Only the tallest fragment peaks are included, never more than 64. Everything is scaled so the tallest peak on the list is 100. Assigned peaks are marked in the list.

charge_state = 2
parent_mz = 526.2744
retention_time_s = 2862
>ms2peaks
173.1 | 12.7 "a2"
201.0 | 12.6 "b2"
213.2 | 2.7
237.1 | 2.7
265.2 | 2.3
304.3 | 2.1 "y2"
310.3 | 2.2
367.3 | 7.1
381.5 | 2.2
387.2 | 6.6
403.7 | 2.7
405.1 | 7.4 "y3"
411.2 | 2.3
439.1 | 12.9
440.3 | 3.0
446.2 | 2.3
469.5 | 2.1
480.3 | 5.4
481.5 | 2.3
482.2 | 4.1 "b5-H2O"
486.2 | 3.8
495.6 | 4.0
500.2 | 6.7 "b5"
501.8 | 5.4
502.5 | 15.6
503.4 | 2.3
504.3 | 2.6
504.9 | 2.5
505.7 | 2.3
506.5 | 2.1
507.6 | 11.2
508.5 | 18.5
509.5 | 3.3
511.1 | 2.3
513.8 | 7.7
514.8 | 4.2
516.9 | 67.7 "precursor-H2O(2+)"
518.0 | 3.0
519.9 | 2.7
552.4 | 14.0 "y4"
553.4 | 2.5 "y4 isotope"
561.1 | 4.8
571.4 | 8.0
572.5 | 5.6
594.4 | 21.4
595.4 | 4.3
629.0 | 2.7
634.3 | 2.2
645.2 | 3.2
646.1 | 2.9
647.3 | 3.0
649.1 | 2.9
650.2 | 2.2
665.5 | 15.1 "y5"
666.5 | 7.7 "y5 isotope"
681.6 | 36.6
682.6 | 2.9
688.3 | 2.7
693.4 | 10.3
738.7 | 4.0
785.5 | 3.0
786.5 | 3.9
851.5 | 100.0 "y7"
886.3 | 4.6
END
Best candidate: TVGELFTER, 99%
Formula: C46H74N12O16
Precursor error: -0.3 ppm
Intensity explained: 47%
Backbone bonds with an ion: 5 of 8
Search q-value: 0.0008
Protein's organism: Bacteroides thetaiotaomicron
Observed mass: 1050.534 Da
Stretches of unproven order: T1-V2, G3-E4, E8-R9

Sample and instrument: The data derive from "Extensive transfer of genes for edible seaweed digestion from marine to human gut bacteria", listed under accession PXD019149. Origin (species): Bacteroides thetaiotaomicron. Bacteroides thetaiotaomicron strain 3731 was grown on seaweed-derived carrageenan or galactose as the sole carbon source, in triplicate. Soluble, secreted and membrane proteomes were enriched and analysed by LC-MS/MS to find proteins used in seaweed polysaccharide degradation. Protein digestion was performed with trypsin. Data were collected with CID fragmentation on LTQ Orbitrap Classic. Expect fragment mass errors of up to 0.5 m/z.